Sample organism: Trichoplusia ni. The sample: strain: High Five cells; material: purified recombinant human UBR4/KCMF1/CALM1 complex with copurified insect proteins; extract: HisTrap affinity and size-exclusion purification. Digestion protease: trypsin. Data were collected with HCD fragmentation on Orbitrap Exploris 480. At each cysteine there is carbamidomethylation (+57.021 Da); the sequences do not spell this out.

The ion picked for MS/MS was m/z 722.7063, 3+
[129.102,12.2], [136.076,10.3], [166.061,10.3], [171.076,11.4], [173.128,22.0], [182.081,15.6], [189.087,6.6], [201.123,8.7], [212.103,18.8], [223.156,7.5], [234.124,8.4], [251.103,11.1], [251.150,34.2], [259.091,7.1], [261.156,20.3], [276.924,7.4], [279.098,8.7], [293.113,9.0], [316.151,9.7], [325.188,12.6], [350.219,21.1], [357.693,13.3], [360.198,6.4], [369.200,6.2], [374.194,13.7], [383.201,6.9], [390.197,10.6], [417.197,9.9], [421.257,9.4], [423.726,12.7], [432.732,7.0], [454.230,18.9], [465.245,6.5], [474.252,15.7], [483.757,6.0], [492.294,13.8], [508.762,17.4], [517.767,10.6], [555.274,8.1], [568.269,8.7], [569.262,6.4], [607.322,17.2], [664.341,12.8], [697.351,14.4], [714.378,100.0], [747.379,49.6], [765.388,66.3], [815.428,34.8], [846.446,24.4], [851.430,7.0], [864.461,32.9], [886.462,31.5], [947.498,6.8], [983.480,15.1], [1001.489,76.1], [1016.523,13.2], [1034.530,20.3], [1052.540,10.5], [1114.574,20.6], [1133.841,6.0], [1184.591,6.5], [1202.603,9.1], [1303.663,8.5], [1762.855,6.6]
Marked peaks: 261.156 (y2 +NK), 390.197 (y3 +E), 714.378 (y6 +PNL), 357.693 (y6++), 815.428 (y7 +T), 886.462 (y8 +A), 1001.489 (y9 +D), 1114.574 (y10 +I), 251.150 (b2 +IH), 350.219 (b3 +V), 421.257 (b4 +A), 492.294 (b5 +A), 607.322 (b6 +D), 664.341 (b7 +G), 765.388 (b8 +T), 383.201 (b8++), 864.461 (b9 +V), 432.732 (b9++), 1052.540 (b11 +TS), 129.102 (y1-H2O), 697.351 (y6-NH3), 983.480 (y9-H2O), 1184.591 (y11-NH3), 747.379 (b8-H2O), 374.194 (b8-H2O++), 846.446 (b9-H2O), 423.726 (b9-H2O++), 947.498 (b10-H2O), 474.252 (b10-H2O++), 1034.530 (b11-H2O), 517.767 (b11-H2O++), 223.156 (a2), 171.076 (int(TS-H2O)), 173.128 (int(TV-CO)), 189.087 (int(TS)), 201.123 (int(TV)), 212.103 (int(PN)), 316.151 (int(SID)), 325.188 (int(PNL)), 417.197 (int(TSID)), 454.230 (int(PNLE)), 568.269 (int(PNLEN))
Plausible peptides: {"IHVAADGTVTSIDATPNLENK": "99%"}
PTMs: none
Calculated monoisotopic mass: 2165.0964 Da
Intensity explained: 82%
Bond coverage: 15 of 20
Protein: Bifunctional glutamate/proline--tRNA ligase (LOC113498448, A0A7E5W0U1)
Location: 580-600
Residues the ladder does not order: I1-H2, T10-S11, P16-L18, N20-K21